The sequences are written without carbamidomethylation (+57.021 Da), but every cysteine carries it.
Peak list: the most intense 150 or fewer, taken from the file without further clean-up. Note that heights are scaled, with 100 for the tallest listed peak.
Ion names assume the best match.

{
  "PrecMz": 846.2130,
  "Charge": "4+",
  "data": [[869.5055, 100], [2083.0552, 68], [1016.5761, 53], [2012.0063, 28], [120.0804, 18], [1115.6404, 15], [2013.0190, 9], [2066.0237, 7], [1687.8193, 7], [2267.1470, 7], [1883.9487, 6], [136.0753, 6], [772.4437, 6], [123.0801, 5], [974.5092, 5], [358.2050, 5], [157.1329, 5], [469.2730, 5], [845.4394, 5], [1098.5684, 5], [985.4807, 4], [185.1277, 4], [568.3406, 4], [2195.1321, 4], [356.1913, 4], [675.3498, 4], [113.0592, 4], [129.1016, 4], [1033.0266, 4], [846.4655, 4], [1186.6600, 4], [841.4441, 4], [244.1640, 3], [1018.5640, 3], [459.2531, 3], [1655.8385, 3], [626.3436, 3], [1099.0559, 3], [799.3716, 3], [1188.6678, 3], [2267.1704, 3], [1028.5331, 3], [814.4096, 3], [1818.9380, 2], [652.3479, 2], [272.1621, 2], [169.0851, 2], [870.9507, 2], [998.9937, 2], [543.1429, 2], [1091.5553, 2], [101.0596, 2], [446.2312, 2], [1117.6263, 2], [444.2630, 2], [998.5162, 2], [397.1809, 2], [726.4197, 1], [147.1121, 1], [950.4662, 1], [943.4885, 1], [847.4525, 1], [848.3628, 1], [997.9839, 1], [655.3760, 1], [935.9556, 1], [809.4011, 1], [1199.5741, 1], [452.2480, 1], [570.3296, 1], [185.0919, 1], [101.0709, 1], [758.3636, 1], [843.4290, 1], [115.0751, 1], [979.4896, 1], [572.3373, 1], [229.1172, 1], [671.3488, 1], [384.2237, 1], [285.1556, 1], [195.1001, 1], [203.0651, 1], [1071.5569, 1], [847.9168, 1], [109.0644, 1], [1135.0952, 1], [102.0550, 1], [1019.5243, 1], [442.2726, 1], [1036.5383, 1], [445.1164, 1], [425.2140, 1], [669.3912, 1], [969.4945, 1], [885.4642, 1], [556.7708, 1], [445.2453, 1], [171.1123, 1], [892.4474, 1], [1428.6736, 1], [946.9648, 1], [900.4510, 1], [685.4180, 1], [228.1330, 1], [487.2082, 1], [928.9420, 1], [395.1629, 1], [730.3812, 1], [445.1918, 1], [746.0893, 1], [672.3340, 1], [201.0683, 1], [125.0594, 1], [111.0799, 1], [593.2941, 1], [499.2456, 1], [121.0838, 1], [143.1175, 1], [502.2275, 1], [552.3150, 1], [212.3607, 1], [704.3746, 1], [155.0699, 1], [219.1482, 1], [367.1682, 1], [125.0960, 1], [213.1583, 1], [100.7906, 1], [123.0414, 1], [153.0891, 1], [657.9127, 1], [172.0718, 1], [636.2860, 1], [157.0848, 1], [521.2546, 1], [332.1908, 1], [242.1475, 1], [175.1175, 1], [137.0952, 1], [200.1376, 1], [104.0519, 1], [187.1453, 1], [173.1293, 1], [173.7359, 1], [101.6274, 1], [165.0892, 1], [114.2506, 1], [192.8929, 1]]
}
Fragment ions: 147.1121: y1; 244.1640: y2; 358.2050: y3; 459.2531: y4; 572.3373: y5; 685.4180: y6; 772.4437: y7; 869.5055: y8; 1016.5761: y9; 1115.6404: y10; 1186.6600: y11; 185.1277: b2; 242.1475: b3; 356.1913: b4; 469.2730: b5; 568.3406: b6; 669.3912: b7; 726.4197: b8; 1199.5741: b12; 1428.6736: b14; 1655.8385: b16; 1883.9487: b18; 2012.0063: b20; 2083.0552: b21; 1098.5684: b22++; 2267.1704: b23; 129.1016: y1-H2O; 452.2480: b5-NH3; 969.4945: b19-NH3++; 997.9839: b20-NH3++; 2066.0237: b21-NH3; 1033.0266: b21-H2O++; 157.1329: a2; 143.1175: internal IG-CO; 171.1123: internal IG; 172.0718: internal GN; 185.0919: internal PS; 200.1376: internal NI-CO; 213.1583: internal IV; 228.1330: internal NI; 229.1172: internal ID; 285.1556: internal IGN; 384.2237: internal GNIV; 487.2082: internal EQTQ; 626.3436: internal PSLLTN; 101.0709: imm(Q); 102.0550: imm(E); 120.0804: imm(F); 121.0838: imm(F) iso1; 2013.0190: b20 iso1
Assignment: AIGNIVTGTDEQTQKVIDAGALAVFPSLLTNPK (prob. 99%)
PTMs: none; Elemental formula: C150H249N39O49; Calculated monoisotopic mass: 3380.8191 Da; Share of listed intensity explained: 71%; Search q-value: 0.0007; Protein match: Importin subunit alpha-1 (Kpna2, P52293); Protein's organism: Mus musculus; Neutral mass: 3380.823 Da; Order not fixed by the main ion series: A1-I2, T9-Q12, T13-Q14, K15-V16, I17-D18, A19-G20

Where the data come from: The study's record names Homo sapiens and Mus musculus. Conditions of this sample: method: HCD, Orbitrap MS/MS peak list (MaxQuant). The protease used was trypsin. Fragment m/z values are singly charged equivalents where a charge could be assigned, and as recorded otherwise.